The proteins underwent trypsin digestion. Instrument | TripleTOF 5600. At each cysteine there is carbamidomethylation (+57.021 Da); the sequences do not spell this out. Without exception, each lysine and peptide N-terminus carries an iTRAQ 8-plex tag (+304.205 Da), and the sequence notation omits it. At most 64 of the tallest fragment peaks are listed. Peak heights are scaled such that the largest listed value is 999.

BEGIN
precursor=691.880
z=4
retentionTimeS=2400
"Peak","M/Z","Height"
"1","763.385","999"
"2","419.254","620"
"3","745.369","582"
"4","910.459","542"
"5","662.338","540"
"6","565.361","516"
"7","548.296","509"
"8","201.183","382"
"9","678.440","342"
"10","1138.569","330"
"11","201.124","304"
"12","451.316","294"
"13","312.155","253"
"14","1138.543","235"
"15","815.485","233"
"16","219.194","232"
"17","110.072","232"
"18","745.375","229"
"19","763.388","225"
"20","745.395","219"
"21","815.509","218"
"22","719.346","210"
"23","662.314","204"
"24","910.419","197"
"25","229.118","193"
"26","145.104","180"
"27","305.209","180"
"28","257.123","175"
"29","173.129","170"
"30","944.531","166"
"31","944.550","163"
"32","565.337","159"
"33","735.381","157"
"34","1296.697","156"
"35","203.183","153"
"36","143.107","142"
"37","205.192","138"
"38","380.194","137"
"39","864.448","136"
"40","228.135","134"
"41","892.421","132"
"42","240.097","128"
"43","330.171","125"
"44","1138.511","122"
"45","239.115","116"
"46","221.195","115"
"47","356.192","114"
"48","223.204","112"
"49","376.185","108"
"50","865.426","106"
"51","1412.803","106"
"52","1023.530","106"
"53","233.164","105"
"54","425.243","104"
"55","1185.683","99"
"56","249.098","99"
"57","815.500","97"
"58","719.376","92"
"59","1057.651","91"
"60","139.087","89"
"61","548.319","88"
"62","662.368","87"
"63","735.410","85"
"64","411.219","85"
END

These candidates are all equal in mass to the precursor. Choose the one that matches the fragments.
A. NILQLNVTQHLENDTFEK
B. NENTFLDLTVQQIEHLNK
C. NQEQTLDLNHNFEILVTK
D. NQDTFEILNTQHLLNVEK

B - NENTFLDLTVQQIEHLNK.

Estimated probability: 99%
Peak identities: [(110.072, "Imm-H"), (305.209, "intact tag"), (356.192, "VQQ internal"), (376.185, "FLD internal"), (380.194, "IEH internal"), (419.254, "b1"), (451.316, "y1"), (548.296, "b2"), (565.361, "y2"), (662.338, "b3"), (678.440, "y3"), (745.375, "b4-H2O"), (763.388, "b4"), (815.500, "y4"), (910.459, "b5"), (944.550, "y5"), (1023.530, "b6"), (1057.651, "y6"), (1138.569, "b7"), (1185.683, "y7"), (1296.697, "y8-NH3"), (1412.803, "y9")]